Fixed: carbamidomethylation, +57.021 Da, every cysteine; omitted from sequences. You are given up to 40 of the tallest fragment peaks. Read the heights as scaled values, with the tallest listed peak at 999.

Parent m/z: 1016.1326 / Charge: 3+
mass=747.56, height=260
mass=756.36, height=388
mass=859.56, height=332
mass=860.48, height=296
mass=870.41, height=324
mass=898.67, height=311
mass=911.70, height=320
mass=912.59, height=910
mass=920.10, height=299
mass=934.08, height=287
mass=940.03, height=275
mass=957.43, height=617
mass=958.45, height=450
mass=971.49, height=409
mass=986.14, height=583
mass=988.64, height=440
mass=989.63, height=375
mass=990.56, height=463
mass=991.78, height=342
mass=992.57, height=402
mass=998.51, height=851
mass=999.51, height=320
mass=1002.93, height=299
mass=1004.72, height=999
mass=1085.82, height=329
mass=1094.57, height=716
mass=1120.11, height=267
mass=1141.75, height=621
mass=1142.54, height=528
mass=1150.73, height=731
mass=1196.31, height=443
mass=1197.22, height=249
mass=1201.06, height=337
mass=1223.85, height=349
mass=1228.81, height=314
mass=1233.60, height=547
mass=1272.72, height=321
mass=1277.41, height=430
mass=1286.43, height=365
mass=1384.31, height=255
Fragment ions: 756.36 (y6); 870.41 (y7); 957.43 (y8); 1233.60 (y10); 912.59 (y16 2+); 986.14 (y17 2+); 1150.73 (y20 2+); 1228.81 (y22 2+); 1286.43 (y23 2+); 747.56 (b7); 1223.85 (b11); 958.45 (y8 isotope)
Top candidate: VYNVDGVITDFPATASYYLSNTCSNM[+15.9949]K [0.90]
Monoisotopic mass: 3045.3736 Da
Mass error: +0.8 ppm
Matched intensity: 34%
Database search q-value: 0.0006
Taxon: Ceratopteris richardii
Stretches of unproven order: V1-V4, G6-V7, I8-D10, P12-Y17, Y18-L19, T22-K27

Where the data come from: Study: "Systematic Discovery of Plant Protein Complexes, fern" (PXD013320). The origin of the sample is Ceratopteris richardii. Recorded for this sample: run type: fraction series; material: frond extract; extract: native extract, size exclusion chromatography. The digest was prepared with trypsin. Measurements were performed with Orbitrap Fusion as the instrument. The fragment scans are low resolution (about ±0.5 m/z).